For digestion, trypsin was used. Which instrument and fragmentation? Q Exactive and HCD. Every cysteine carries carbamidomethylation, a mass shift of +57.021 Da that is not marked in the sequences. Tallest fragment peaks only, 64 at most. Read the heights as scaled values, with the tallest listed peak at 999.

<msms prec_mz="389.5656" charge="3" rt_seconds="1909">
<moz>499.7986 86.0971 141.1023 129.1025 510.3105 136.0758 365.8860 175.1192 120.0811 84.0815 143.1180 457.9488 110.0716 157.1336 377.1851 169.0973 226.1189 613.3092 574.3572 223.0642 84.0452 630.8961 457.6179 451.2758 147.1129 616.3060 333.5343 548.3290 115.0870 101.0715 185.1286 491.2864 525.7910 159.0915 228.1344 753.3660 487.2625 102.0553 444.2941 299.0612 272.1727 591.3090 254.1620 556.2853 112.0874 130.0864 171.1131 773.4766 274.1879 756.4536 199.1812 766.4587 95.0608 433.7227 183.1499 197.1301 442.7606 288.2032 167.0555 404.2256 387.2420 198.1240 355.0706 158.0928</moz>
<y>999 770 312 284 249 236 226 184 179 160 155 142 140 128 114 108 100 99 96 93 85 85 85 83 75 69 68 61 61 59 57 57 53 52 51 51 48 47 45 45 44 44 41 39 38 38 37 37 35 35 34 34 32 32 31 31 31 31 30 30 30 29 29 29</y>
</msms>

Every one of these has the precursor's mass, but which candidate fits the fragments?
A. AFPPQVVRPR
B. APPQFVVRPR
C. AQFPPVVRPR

Result: B, APPQFVVRPR.

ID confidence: high, 99%
Labelled peaks:
m/z 175.1192: y1 +R
m/z 272.1727: y2 +P
m/z 773.4766: y6
m/z 387.2420: y6++
m/z 451.2758: y7++ +Q
m/z 499.7986: y8++ +P
m/z 333.5343: y8+++
m/z 548.3290: y9++ +P
m/z 365.8860: y9+++
m/z 169.0973: b2 +AP
m/z 158.0928: y1-NH3
m/z 254.1620: y2-H2O
m/z 510.3105: y4-NH3
m/z 756.4536: y6-NH3
m/z 442.7606: y7-NH3++
m/z 491.2864: y8-NH3++
m/z 377.1851: b4-NH3
m/z 141.1023: a2
m/z 84.0452: imm Q-NH3
m/z 101.0715: imm Q
m/z 112.0874: imm R-NH3
m/z 120.0811: imm F